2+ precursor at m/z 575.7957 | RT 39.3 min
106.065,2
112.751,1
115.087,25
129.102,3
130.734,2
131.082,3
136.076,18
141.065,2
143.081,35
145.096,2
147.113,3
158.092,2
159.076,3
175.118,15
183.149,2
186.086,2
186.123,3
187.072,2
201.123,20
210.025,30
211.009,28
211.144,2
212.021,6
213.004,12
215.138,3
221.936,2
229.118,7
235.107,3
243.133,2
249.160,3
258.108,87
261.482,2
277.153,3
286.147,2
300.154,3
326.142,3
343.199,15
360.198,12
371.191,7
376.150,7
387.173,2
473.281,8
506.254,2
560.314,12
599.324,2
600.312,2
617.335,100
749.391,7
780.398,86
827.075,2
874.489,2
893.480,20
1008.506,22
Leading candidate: AADLYGSLGQR, probability 99%
Chemical formula: C49H79N15O17
Calculated monoisotopic mass: 1149.5778 Da
Error: -0.9 ppm
Intensity explained: 79%
From protein: Unkown protein (R4WRV4)
Taxon: Riptortus pedestris
Precursor neutral mass: 1149.577 Da
Interpreted peaks:
| m/z | ion |
|---|---|
| 617.335 | y6 |
| 258.108 | b3 |
| 780.398 | y7 |
| 143.081 | b2 |
| 115.087 | a2 |
| 1008.506 | y9 |
| 201.123 | int(SL) |
| 893.480 | y8 |
| 136.076 | immonium Y |
| 175.118 | y1 |
| 343.199 | a4 |
| 360.198 | y3 |
| 560.314 | y5 |
| 473.281 | y4 |
| 371.191 | b4 |
| 229.118 | int(DL) |
| 300.154 | int(ADL) |
| 249.160 | int(LY-CO) |
| 277.153 | int(LY) |
| 159.076 | int(AD-CO) |
| 600.312 | y6-NH3 |
| 599.324 | y6-H2O |
| 186.086 | int(GQ) |
| 286.147 | y2-NH3 |
| 158.092 | y1-NH3 |
| 187.072 | int(AD) |

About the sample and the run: For digestion, trypsin was used. The experiment used Q Exactive as its mass spectrometer.